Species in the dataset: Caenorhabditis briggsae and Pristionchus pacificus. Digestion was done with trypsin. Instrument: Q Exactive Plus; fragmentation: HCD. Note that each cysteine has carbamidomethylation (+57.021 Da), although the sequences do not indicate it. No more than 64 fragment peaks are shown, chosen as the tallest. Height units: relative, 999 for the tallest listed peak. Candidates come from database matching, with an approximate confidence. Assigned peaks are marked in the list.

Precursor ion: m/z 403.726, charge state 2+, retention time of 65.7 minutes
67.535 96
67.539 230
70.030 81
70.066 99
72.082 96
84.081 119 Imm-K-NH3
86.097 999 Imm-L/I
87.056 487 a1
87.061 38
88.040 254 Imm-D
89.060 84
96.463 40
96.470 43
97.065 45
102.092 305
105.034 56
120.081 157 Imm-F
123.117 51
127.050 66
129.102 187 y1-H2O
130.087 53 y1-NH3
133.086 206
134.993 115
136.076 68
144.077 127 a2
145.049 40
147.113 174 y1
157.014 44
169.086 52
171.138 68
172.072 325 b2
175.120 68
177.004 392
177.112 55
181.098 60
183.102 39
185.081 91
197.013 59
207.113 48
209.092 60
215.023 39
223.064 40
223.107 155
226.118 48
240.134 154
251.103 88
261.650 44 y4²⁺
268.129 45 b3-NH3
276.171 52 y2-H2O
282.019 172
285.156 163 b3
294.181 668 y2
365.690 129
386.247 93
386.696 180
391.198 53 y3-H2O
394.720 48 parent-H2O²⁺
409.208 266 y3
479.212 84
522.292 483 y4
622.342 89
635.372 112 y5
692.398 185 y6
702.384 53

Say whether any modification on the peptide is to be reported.
No, nothing to report.

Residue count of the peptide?
7 residues long.

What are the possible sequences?
NGLIDFK, probability 0.99

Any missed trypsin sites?
None.